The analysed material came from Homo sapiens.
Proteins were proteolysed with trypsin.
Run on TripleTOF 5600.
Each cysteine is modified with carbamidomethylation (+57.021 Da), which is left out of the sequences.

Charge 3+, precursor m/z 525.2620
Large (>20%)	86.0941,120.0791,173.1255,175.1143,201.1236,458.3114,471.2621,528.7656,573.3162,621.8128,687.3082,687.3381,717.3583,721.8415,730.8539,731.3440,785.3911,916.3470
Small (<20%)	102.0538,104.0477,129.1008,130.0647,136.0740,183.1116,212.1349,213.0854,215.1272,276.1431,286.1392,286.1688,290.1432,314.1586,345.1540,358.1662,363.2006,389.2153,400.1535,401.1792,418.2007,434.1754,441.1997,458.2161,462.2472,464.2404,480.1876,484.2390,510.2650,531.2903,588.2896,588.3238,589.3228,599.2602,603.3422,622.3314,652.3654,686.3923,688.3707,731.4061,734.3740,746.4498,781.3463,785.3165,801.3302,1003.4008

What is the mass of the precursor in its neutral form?
That works out to 1572.764 Da: (m/z − 1.00728) × 3.

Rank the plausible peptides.
LSMWDRPDDLIGR
Assignment confidence: 0.99

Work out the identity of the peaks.
y11++	687.3381
y12++	730.8539
y10++	621.8128
imm(L/I)	86.0941
y4	458.3114
b2	201.1236
y12-H2O++	721.8415
y8++	471.2621
a2	173.1255
b3-H2O	314.1586
internal PDDL	441.1997
y6	688.3707
internal PD	213.0854
b2-H2O	183.1116
internal WDR	458.2161

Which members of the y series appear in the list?
y4, y6, y8, y10, y11 and y12.

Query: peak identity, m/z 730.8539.
m/z 730.8539: y12++, the last 12 residues (SMWDRPDDLIGR), charge 2+.

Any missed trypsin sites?
None present.